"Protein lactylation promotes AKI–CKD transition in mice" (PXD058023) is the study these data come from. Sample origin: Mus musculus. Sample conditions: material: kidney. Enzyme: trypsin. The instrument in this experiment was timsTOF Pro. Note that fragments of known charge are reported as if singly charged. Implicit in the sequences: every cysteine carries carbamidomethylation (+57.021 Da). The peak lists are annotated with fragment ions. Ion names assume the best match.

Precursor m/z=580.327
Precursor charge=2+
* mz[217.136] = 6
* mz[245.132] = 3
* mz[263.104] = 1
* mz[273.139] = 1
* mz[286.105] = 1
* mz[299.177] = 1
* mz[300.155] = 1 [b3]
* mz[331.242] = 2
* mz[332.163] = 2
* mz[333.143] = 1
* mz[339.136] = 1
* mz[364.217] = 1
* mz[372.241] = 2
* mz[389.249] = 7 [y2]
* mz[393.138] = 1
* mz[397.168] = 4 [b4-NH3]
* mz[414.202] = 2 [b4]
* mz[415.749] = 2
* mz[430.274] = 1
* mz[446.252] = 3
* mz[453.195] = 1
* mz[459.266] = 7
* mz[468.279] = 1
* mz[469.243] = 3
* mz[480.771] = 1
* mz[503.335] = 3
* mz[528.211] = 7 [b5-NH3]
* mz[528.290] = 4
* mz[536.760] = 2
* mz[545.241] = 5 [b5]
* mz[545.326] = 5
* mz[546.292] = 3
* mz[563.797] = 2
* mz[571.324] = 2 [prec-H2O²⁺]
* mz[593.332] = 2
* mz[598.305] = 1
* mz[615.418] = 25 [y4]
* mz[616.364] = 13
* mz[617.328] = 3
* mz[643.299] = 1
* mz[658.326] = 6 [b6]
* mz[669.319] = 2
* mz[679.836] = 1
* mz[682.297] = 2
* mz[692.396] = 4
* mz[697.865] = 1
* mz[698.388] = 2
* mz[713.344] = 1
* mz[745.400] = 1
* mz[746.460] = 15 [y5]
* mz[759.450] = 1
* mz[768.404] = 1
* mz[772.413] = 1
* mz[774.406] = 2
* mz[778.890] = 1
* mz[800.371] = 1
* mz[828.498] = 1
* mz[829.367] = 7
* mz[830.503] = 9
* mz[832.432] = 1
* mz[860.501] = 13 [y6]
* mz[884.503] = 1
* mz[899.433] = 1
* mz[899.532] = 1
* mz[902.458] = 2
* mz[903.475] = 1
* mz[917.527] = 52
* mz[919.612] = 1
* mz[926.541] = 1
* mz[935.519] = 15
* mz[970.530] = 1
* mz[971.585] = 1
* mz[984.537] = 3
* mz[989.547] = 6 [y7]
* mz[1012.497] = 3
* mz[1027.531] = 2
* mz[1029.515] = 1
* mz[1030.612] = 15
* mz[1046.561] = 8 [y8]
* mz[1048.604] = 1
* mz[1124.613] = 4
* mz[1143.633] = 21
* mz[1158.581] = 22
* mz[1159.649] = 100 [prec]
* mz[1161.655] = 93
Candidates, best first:
  LGENMILK(+86.04)R	90%
Modifications: hydroxyisobutyrylation on K8 | Chemical formula: C50H90N14O15S | Matched intensity: 35% | Backbone bonds with an ion: 7 of 8 | Organism: Mus musculus